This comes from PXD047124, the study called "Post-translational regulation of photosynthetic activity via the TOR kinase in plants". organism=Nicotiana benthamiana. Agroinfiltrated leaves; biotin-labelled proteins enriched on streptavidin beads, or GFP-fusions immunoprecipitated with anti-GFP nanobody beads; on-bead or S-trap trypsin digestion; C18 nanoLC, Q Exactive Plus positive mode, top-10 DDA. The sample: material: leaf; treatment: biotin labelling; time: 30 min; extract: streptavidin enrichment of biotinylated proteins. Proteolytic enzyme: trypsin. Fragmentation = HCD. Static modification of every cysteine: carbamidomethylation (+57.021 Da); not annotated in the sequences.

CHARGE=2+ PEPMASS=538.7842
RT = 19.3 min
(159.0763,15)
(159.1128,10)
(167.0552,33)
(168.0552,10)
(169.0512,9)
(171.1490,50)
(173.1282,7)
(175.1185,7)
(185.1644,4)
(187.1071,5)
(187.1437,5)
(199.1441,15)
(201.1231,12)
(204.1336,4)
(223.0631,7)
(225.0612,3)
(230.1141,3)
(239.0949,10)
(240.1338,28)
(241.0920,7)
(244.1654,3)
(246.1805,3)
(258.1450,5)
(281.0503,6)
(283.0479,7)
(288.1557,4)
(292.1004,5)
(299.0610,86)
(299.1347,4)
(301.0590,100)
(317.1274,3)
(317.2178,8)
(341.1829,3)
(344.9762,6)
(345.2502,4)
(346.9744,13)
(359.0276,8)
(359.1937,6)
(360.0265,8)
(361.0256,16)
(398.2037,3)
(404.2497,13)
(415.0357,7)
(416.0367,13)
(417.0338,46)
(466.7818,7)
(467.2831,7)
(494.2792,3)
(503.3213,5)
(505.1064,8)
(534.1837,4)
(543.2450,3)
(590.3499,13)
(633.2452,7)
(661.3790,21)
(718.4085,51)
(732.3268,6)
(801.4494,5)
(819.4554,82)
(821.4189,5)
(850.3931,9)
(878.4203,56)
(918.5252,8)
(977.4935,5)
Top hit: VVGCGCVVVK (0.99)
PTMs: only the fixed ones
Calculated monoisotopic mass: 1075.5518 Da
Bonds covered: 6 of 9
Peak labels: {"246.1805": "y2", "345.2502": "y3", "661.3790": "y6", "878.4203": "y8", "977.4935": "y9", "199.1441": "b2", "633.2452": "b6", "732.3268": "b7", "171.1490": "a2"}
Apparently also in the isolation window: ASVTGASVSGLK (2+, m/z 538.80): b2 159.0763, b3 258.1450, y3 317.2178, b4 359.1937, y4 404.2497, y5 503.3213, y6 590.3499, y8 718.4085, y9 819.4554, y10 918.5252